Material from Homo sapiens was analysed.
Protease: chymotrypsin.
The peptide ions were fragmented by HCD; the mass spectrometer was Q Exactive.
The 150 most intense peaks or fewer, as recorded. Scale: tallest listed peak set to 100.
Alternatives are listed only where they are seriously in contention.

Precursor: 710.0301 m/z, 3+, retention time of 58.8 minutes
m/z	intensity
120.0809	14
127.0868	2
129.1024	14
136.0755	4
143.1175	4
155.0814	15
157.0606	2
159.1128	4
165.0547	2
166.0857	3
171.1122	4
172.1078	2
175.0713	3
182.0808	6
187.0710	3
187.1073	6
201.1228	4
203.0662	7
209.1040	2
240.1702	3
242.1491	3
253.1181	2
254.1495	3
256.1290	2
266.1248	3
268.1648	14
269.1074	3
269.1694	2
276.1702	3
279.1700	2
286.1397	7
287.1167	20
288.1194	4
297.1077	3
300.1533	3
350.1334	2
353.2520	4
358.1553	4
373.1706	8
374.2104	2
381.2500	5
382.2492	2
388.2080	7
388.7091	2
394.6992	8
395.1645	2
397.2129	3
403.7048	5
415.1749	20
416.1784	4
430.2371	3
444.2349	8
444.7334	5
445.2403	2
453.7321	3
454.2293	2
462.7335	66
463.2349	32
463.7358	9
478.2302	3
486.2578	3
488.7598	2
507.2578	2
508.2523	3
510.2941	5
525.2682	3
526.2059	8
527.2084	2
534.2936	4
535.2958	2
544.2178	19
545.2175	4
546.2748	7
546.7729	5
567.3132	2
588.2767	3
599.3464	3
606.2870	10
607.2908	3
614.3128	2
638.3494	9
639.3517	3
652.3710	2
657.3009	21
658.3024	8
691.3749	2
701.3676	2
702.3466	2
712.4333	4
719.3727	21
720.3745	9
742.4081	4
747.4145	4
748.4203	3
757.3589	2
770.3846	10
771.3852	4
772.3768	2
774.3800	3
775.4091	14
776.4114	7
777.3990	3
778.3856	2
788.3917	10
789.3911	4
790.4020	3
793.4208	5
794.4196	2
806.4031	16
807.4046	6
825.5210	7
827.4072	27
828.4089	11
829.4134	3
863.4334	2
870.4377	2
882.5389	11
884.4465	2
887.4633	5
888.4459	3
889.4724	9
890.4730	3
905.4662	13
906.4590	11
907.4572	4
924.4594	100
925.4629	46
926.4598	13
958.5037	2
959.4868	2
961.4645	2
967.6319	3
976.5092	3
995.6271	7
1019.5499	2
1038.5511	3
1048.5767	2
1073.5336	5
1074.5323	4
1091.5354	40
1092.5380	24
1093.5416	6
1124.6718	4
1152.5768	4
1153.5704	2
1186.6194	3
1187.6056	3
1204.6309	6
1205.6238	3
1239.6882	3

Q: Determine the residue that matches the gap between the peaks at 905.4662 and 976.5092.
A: Between the peaks lies a gap of 71.0430, matching alanine (A), for which the residue mass is 71.0371.

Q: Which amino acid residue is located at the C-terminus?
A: Methionine, M.

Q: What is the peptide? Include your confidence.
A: SDFKQISVADLPGLIEGAHM, probability 99%

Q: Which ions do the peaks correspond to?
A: 287.1167 y2, 358.1553 y3, 415.1749 y4, 544.2178 y5, 657.3009 y6, 770.3846 y7, 827.4072 y8, 924.4594 y9, 462.7335 y9++, 1152.5768 y11, 203.0662 b2, 350.1334 b3, 478.2302 b4, 606.2870 b5, 719.3727 b6, 806.4031 b7, 403.7048 b7++, 905.4662 b8, 976.5092 b9, 488.7598 b9++, 1091.5354 b10, 546.2748 b10++, 269.1074 y2-H2O, 526.2059 y5-H2O, 453.7321 y9-H2O++, 588.2767 b5-H2O, 701.3676 b6-H2O, 702.3466 b6-NH3, 788.3917 b7-H2O, 394.6992 b7-H2O++, 887.4633 b8-H2O, 888.4459 b8-NH3, 444.2349 b8-H2O++, 958.5037 b9-H2O, 959.4868 b9-NH3, 1073.5336 b10-H2O, 1186.6194 b11-H2O, 175.0713 a2, 691.3749 a6, 127.0868 int PG-CO, 143.1175 int VA-CO, 155.0814 int PG, 159.1128 int SV-CO, 171.1122 int VA, 187.0710 int AD, 187.1073 int SV, 201.1228 int IS, 209.1040 int AH, 242.1491 int QI, 266.1248 int GAH, 268.1648 int LPG, 276.1702 int FK, 286.1397 int VAD, 300.1533 int ADL, 373.1706 int SVAD, 381.2500 int LPGL, 395.1645 int EGAH, 510.2941 int PGLIE, 567.3132 int PGLIEG, 120.0809 imm(F), 269.1694 int LPG isotope, 288.1194 y2 isotope, 416.1784 y4 isotope, 444.7334 b8-H2O++ isotope, 454.2293 y9-H2O++ isotope, 463.2349 y9++ isotope, 463.7358 y9++ 2nd isotope, 527.2084 y5-H2O isotope, 545.2175 y5 isotope, 546.7729 b10++ isotope, 607.2908 b5 isotope, 658.3024 y6 isotope, 720.3745 b6 isotope, 771.3852 y7 isotope, 789.3911 b7-H2O isotope, 807.4046 b7 isotope, 828.4089 y8 isotope, 829.4134 y8 2nd isotope, 925.4629 y9 isotope, 926.4598 y9 2nd isotope, 1074.5323 b10-H2O isotope, 1092.5380 b10 isotope, 1093.5416 b10 2nd isotope, 1153.5704 y11 isotope

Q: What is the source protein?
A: GTP-binding protein 10 (GTPBP10, A4D1E9), residues 193 to 212.

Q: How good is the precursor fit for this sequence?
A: The theoretical value, m/z 710.0296, yields a relative error of +0.7 ppm.

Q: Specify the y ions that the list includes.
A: y2, y3, y4, y5, y6, y7, y8, y9 and y11.

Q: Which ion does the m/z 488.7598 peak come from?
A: That's b9++ at m/z 488.7598, in other words the first 9 residues (SDFKQISVA), charge 2+.